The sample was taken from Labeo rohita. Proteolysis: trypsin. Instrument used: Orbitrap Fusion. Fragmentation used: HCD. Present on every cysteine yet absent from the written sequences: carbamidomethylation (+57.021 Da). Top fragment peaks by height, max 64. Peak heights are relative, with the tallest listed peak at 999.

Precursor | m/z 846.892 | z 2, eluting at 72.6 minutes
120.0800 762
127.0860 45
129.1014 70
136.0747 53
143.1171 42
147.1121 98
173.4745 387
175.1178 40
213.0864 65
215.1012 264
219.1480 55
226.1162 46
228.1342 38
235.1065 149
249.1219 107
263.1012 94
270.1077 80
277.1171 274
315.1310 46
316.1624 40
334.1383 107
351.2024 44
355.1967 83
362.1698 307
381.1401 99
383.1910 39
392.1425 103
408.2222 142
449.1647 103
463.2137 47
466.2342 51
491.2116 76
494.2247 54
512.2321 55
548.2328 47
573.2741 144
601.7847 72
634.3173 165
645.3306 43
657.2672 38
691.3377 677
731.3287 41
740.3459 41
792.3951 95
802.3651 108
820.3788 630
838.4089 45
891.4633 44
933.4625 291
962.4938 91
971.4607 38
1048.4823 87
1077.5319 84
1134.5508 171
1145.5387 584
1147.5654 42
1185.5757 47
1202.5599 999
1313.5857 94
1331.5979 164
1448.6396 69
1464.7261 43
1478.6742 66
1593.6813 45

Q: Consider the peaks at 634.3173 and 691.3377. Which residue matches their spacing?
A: Measured gap 57.0204 versus residue mass 57.0215: a match to glycine (G).

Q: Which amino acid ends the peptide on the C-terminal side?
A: Lysine, written K.

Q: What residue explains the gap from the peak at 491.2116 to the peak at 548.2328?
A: Observed 57.0212, residue mass 57.0215, matched to glycine (G).

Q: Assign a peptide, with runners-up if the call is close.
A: VDFEGPDIEGPEGGFK
Posterior probability: 99%
Alternatives: none close

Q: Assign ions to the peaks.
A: y1 at 147.1121, y3 at 351.2024, y4 at 408.2222, y6 at 634.3173, y7 at 691.3377, y8 at 820.3788, y9 at 933.4625, y10 at 1048.4823, y11 at 1145.5387, y11^2+ at 573.2741, y12 at 1202.5599, y12^2+ at 601.7847, y13 at 1331.5979, y14 at 1478.6742, b2 at 215.1012, b3 at 362.1698, b4 at 491.2116, b5 at 548.2328, y1-H2O at 129.1014, y8-H2O at 802.3651, y13-H2O at 1313.5857, y14-NH3^2+ at 731.3287, a4 at 463.2137, int(PD) at 213.0864, int(DF-CO) at 235.1065, int(FE-CO) at 249.1219, int(DF) at 263.1012, int(GPD) at 270.1077, int(FE) at 277.1171, int(FEG) at 334.1383, int(GPDI) at 383.1910, int(DFE) at 392.1425, int(DFEG) at 449.1647, int(PDIEG) at 512.2321, imm F at 120.0800

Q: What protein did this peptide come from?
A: Neuroblast differentiation-associated AHNAK isoform X1 (ROHU_014471, A0A498NSX2), residues 1372 to 1387; the same sequence is also encoded elsewhere (other genes: 1).

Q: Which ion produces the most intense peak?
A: What appears at m/z 1202.5599 is y12, namely the last 12 residues (GPDIEGPEGGFK), charge 1+.